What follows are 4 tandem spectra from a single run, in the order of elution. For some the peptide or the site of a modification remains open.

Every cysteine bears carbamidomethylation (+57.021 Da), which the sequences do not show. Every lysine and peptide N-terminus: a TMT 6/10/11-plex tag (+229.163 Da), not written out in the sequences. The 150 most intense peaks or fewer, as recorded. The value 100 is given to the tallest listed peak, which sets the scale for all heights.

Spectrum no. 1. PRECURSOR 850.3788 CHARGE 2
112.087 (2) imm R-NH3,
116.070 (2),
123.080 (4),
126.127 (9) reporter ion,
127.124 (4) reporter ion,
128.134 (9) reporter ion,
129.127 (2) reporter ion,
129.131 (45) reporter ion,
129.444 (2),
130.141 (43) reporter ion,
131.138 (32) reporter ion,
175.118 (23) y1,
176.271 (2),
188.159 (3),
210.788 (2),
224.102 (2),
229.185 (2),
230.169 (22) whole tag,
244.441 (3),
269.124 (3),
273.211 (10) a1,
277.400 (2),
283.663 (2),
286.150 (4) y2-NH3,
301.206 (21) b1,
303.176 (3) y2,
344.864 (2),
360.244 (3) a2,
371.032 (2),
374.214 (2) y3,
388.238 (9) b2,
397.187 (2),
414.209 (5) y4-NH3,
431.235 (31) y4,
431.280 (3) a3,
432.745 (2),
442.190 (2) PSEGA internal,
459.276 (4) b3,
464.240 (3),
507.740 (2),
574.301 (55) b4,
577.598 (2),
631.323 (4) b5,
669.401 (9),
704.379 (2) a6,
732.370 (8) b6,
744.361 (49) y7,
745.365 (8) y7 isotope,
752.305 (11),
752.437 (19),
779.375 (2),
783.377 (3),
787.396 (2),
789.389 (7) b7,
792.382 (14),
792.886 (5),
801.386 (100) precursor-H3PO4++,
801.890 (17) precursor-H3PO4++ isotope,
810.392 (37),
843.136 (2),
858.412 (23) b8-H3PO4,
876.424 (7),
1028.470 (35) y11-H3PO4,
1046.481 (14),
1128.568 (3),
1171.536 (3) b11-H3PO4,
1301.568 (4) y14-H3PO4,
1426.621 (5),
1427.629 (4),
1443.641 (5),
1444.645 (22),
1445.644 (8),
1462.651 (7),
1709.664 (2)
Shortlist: {"ASADGTGS(+79.97)PSEGAQR": 0.95}
Matched intensity: 73%
Cleavages seen: 12 of 14
Taxon: Chlamydomonas reinhardtii
Observed mass: 1698.743 Da

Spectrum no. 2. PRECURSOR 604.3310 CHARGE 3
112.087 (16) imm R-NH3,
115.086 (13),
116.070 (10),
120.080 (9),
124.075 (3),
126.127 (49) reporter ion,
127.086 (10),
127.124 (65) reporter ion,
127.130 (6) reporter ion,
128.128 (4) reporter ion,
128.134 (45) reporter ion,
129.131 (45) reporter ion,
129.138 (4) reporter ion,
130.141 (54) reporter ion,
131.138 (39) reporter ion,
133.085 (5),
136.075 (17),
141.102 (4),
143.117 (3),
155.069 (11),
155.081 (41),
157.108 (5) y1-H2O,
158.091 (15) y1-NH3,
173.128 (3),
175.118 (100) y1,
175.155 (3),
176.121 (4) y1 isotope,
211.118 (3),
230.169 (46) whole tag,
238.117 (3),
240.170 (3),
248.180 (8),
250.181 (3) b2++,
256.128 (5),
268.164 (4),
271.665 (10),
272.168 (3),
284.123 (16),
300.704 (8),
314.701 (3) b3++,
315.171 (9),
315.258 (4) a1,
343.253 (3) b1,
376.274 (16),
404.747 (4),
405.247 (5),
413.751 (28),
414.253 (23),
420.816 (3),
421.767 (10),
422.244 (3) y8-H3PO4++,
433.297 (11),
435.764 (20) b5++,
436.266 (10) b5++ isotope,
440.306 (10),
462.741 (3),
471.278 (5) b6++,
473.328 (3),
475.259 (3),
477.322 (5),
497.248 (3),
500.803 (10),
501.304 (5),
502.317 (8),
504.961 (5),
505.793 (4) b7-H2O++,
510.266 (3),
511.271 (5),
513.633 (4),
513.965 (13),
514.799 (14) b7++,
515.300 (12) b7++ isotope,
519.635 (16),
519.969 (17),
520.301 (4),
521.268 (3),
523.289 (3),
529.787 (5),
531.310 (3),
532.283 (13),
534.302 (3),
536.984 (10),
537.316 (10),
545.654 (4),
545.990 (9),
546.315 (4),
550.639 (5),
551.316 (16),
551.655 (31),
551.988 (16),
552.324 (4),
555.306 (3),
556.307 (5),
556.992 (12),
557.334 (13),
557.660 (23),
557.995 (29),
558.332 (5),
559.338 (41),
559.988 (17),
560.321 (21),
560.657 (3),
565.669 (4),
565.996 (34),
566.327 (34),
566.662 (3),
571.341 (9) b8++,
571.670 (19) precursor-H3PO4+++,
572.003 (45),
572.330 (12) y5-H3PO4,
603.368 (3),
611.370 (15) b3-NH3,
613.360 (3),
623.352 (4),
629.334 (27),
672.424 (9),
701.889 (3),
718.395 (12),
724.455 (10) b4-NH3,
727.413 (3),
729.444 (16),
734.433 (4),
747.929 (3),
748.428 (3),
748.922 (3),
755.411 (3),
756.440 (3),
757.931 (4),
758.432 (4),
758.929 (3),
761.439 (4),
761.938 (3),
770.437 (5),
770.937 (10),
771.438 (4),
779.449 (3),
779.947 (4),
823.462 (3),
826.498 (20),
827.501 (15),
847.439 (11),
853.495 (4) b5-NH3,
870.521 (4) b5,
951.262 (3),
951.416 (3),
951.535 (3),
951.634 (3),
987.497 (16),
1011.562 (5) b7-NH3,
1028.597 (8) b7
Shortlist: {"IRELEASLTS(+79.97)ARR": 0.75, "IRELEASLT(+79.97)SARR": 0.20}
The fragments leave the site open.
Taxon: Chlamydomonas reinhardtii
Observed mass: 1809.971 Da

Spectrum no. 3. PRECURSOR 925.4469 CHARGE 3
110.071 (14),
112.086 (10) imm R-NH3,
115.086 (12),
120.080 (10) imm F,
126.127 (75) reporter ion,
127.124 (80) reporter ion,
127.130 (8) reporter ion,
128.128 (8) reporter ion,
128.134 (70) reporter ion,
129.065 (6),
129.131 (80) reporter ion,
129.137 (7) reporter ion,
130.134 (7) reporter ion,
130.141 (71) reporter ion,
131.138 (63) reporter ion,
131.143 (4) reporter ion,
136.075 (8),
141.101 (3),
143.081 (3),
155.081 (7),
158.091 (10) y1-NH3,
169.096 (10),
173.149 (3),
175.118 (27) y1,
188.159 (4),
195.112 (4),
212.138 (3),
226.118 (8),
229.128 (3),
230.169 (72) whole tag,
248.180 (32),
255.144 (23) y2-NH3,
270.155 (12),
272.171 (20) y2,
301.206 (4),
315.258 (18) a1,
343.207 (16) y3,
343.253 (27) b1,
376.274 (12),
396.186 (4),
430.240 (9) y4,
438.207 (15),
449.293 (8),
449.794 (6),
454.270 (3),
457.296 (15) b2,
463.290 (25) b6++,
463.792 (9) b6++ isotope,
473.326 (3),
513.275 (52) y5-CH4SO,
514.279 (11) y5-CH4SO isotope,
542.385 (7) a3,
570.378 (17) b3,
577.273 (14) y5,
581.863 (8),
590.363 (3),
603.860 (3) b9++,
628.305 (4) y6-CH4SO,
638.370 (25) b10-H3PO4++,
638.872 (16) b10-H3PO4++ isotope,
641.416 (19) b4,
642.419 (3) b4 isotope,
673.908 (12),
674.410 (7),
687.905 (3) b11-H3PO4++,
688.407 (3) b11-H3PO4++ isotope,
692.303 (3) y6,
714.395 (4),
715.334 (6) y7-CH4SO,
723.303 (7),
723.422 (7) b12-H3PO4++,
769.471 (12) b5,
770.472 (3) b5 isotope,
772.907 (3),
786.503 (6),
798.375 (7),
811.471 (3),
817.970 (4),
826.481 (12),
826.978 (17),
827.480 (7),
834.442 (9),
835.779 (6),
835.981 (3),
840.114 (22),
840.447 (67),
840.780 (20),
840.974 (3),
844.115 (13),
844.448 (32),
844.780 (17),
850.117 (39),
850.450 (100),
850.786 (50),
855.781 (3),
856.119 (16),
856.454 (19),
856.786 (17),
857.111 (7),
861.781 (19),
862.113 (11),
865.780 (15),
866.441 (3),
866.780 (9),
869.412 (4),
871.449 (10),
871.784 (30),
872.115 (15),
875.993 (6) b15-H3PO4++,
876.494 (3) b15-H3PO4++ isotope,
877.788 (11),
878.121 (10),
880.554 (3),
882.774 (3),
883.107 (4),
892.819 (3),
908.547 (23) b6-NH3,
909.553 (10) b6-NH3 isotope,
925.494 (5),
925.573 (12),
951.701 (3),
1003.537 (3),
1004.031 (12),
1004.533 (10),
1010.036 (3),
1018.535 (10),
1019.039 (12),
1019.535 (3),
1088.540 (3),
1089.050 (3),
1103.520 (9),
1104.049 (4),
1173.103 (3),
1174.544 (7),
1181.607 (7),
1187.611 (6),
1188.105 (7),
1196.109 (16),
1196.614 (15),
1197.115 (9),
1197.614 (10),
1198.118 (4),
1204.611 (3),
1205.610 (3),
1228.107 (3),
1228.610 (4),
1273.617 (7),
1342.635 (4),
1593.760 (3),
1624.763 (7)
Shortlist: {"INLAQRPPSS(+79.97)VASFAM(+15.99)SDM(+15.99)SAPR": 0.75, "INLAQRPPS(+79.97)SVASFAM(+15.99)SDM(+15.99)SAPR": 0.25}
The fragments leave the site open.
Taxon: Chlamydomonas reinhardtii
Observed mass: 2773.319 Da

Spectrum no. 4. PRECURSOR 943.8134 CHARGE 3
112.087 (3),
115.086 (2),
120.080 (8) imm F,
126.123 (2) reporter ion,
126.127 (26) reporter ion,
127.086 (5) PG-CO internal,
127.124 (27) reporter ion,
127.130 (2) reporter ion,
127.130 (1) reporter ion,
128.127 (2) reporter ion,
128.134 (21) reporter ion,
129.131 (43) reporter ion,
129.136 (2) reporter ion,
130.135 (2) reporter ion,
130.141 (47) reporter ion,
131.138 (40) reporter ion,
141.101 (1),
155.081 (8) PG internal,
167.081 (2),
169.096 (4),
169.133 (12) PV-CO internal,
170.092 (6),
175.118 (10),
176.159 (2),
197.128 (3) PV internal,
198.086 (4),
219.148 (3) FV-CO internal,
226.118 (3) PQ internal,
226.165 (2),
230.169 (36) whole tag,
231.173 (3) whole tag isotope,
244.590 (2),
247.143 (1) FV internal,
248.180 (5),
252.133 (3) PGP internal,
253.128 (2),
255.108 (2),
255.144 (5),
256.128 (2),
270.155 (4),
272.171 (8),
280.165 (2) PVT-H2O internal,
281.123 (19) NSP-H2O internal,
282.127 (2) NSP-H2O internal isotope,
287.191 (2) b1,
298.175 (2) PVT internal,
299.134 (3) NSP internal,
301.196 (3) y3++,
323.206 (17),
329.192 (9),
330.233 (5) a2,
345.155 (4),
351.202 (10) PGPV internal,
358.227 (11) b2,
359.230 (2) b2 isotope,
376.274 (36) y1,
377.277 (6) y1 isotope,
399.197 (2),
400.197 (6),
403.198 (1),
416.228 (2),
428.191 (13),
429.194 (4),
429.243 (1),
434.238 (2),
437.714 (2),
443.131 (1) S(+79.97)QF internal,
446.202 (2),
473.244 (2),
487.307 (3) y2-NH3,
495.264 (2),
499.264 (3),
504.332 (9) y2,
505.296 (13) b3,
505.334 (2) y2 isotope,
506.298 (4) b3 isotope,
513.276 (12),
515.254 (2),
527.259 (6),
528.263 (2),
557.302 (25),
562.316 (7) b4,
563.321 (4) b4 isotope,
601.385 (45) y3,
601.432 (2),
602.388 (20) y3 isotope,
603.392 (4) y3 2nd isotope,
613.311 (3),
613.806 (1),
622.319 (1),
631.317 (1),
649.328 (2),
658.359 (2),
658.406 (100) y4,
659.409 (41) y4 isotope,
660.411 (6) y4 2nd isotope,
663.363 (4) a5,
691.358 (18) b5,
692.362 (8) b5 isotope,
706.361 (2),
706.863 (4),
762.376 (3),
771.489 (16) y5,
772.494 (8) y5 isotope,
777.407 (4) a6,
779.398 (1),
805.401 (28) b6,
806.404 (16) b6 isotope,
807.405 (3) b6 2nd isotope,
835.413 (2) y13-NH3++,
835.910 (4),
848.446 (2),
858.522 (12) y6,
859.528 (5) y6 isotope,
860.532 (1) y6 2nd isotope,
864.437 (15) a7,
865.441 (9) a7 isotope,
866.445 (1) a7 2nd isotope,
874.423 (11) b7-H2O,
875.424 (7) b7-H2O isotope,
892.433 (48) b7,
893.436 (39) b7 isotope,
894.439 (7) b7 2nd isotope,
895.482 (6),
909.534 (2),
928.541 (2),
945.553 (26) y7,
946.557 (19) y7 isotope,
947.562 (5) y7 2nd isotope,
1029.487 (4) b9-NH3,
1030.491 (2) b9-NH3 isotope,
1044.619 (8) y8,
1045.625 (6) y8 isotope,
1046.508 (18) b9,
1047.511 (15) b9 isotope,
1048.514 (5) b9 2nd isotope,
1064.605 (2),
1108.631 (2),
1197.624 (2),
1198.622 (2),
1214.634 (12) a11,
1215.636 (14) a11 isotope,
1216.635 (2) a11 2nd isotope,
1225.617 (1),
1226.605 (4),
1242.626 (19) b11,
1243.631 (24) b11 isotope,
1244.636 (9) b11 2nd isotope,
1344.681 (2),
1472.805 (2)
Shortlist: {"GAFGENSPGPVTS(+79.97)QFVSSIGPQK": 0.75, "GAFGENSPGPVT(+79.97)SQFVSSIGPQK": 0.25}
The fragments leave the site open.
Taxon: Chlamydomonas reinhardtii
Observed mass: 2828.418 Da

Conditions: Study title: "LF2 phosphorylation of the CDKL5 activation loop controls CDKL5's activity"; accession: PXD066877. The origin of the sample is Chlamydomonas reinhardtii. Sample conditions: method: TMT 6-plex, Q Exactive Plus. Proteins were proteolysed with trypsin. Fragmentation was carried out by HCD.